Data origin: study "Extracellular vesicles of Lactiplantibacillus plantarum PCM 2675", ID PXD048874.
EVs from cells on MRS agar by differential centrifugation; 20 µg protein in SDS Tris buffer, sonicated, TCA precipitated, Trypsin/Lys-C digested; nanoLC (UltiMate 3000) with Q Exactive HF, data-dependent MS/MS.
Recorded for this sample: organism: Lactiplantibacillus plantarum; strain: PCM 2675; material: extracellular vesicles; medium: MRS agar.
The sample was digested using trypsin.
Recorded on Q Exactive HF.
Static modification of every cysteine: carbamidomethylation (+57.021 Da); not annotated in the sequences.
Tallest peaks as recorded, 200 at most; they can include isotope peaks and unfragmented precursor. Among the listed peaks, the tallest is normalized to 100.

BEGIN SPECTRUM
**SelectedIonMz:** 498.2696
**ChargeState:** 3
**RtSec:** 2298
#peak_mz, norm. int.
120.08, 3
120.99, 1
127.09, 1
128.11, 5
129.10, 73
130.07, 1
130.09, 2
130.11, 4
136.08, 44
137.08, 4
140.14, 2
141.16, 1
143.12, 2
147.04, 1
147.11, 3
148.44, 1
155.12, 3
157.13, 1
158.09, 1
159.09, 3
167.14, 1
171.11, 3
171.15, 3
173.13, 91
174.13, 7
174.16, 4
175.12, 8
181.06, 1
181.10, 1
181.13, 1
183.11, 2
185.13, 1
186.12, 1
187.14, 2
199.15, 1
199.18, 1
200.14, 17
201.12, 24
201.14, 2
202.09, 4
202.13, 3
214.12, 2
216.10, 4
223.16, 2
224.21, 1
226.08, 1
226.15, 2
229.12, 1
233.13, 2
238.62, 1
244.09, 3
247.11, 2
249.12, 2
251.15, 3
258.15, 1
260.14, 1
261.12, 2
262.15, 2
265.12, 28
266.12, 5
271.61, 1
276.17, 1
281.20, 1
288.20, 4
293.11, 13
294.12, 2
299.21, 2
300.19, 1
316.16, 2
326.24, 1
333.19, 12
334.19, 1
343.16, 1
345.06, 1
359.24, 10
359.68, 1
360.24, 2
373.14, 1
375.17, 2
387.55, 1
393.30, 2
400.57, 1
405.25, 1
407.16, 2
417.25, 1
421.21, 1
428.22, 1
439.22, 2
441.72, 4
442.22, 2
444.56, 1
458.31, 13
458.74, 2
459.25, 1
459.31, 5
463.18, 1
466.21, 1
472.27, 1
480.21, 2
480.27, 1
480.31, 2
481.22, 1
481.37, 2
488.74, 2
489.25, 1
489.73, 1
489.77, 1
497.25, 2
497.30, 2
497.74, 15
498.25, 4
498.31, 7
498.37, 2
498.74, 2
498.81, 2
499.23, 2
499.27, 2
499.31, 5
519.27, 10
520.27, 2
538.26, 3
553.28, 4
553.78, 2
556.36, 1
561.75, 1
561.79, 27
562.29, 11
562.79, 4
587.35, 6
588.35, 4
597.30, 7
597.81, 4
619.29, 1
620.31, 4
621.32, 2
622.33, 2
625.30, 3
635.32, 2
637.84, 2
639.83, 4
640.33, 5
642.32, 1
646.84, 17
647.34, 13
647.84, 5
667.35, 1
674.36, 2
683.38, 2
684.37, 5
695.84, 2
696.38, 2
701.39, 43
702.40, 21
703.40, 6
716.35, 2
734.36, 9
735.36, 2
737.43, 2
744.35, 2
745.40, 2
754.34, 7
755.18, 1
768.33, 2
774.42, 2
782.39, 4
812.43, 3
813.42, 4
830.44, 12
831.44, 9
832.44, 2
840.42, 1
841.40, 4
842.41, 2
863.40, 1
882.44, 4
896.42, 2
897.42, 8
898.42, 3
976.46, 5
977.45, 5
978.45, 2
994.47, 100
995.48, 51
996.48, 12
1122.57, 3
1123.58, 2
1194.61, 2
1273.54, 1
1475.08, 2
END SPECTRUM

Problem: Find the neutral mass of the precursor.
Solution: Using (m/z − 1.00728) × 3, the mass is 1491.787 Da.

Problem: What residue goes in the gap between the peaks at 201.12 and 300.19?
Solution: A residue mass of 99.07, that of valine (V), matches the observed gap of 99.07.

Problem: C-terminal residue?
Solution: R, arginine.

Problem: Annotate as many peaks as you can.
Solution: imm. Y 136.08 | imm. Y 13C 137.08 | int(VA-CO) 143.12 | y1-NH3 158.09 | imm. W 159.09 | int(VA) 171.11 | int(VV-CO) 171.15 | a2 173.13 | a2 13C 174.13 | y1 175.12 | b2-H2O 183.11 | int(VV) 199.15 | int(AK) 200.14 | b2 201.12 | int(AK) 13C 201.14 | b2 13C 202.13 | int(NT) 216.10 | int(KP) 226.15 | int(PY-CO) 233.13 | y4 2+ 260.14 | int(PY) 261.12 | y2 262.15 | int(VAK) 299.21 | b3 300.19 | y3-NH3 316.16 | y3 333.19 | y3 13C 334.19 | int(PYN) 375.17 | y8-H2O 2+ 488.74 | y4 519.27 | y4 13C 520.27 | y9-NH3 2+ 553.28 | y9-NH3 2+ 13C 553.78 | y9 2+ 561.79 | y9 2+ 13C 562.29 | y9 2+ 13C2 562.79 | y10 2+ 597.30 | y10 2+ 13C 597.81 | y5 620.31 | y5 13C 621.32 | y11-H2O 2+ 637.84 | y11 2+ 646.84 | y11 2+ 13C 647.34 | y11 2+ 13C2 647.84 | y12 2+ 696.38 | y6-H2O 716.35 | y6 734.36 | y6 13C 735.36 | y7 897.42 | y7 13C 898.42 | y8-H2O 976.46 | y8-NH3 977.45 | y8-NH3 13C 978.45 | y8 994.47 | y8 13C 995.48 | y8 13C2 996.48 | y9 1122.57 | y9 13C 1123.58

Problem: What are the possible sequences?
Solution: TVVAKPYNTWASR [0.99]
Probably mixed in: YENEVALR (2+), giving y2 288.20 | b2 293.11 | y3 359.24 | b3 407.16 | y4 458.31 | y5 587.35 | y6 701.39 | y7 830.44